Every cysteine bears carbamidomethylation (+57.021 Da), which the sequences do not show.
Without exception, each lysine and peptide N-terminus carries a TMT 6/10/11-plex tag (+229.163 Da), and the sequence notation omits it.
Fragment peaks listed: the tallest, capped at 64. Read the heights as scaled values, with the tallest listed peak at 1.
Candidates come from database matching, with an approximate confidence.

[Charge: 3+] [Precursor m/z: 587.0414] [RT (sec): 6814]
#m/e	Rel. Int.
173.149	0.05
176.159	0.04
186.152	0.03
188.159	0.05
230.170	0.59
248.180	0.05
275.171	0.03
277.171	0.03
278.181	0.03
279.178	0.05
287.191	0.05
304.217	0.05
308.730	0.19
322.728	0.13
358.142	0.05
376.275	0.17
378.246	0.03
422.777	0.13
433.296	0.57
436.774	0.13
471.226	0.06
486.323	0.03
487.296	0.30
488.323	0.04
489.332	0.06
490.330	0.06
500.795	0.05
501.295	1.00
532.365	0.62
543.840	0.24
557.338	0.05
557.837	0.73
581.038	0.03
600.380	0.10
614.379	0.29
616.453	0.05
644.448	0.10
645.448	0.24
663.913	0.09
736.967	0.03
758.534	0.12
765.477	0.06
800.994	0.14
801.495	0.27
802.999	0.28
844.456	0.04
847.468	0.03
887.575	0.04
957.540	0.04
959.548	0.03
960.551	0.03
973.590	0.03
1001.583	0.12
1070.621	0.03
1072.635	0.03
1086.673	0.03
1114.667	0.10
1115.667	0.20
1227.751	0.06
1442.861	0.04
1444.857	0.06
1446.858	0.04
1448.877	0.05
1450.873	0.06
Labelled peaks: 376.275 y1+ +K | 433.296 y2+ +G | 532.365 y3+ +V | 645.448 y4+ +I | 758.534 y5+ +L | 887.575 y6+ +E | 1115.667 y8+ +PM | 736.967 y9++ +K | 287.191 b1+ +G | 644.448 b2+ +K | 322.728 b2++ | 436.774 b4++ +PM | 1001.583 b5+ +E | 501.295 b5++ | 1114.667 b6+ +L | 557.837 b6++ | 1227.751 b7+ +I | 614.379 b7++ | 663.913 b8++ +V | 616.453 a2+ | 973.590 a5+ | 1086.673 a6+ | 581.038 precursor-H2O+++ | 358.142 internal-PME | 471.226 internal-PMEL | 230.170 intact tag
Candidates:
1. GKPMELIVGK (0.99)
PTMs: only the fixed ones
Formula: C72[13C]12H146N15[15N]3O19S
Calculated monoisotopic mass: 1758.1046 Da
Error: -1.3 ppm
Intensity explained: 66%
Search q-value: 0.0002
Protein match: AH receptor-interacting protein (Aip, O08915)
Residues: 57-66
Protein's organism: Mus musculus
Measured neutral mass: 1758.102 Da
Order not fixed by the main ion series: P3-M4

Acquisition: The biological source of the sample is Mus musculus. Peptides were generated by digestion with trypsin. The fragmentation method was HCD, and the measurements were made on Q Exactive.